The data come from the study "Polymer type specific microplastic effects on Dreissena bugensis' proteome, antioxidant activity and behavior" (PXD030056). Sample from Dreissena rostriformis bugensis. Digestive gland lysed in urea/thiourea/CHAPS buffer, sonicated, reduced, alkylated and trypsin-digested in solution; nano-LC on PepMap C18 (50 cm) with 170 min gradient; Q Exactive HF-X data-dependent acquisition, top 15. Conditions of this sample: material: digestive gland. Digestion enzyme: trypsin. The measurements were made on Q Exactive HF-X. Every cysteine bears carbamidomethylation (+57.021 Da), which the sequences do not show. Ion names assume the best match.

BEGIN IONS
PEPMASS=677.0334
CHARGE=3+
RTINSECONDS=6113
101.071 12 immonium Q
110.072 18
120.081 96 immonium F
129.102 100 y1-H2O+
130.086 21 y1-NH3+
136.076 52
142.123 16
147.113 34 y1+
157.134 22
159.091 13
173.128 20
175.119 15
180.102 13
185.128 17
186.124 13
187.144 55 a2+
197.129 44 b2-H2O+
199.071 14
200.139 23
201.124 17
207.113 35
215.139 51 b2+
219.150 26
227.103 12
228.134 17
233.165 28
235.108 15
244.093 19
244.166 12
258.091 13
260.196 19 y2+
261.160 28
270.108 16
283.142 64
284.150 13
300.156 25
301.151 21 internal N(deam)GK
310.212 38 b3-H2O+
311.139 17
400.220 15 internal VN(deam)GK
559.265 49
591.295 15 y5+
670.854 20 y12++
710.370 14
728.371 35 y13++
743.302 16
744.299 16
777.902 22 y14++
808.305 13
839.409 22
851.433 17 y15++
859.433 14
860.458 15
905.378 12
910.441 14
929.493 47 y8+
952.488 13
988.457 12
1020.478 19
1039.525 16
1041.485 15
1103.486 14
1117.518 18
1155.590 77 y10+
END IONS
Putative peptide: ITLFVN(deam)GKPEPLQSDELK
Match confidence: 99%
Close rivals: none in contention
PTMs: deamidation on N6 | Chemical formula: C92H149N21O30 | Calculated monoisotopic mass: 2028.0779 Da | Precursor mass error: +0.2 ppm | Matched intensity: 46% | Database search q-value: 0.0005 | Protein: PB1 domain-containing protein (DPMN_051211, A0A9D4CJ14) | Location: 87-104 | Neutral mass: 2028.078 Da | Order not shown by the fragments: I1-T2, G7-K8, P9-E10, P11-Q13, S14-E16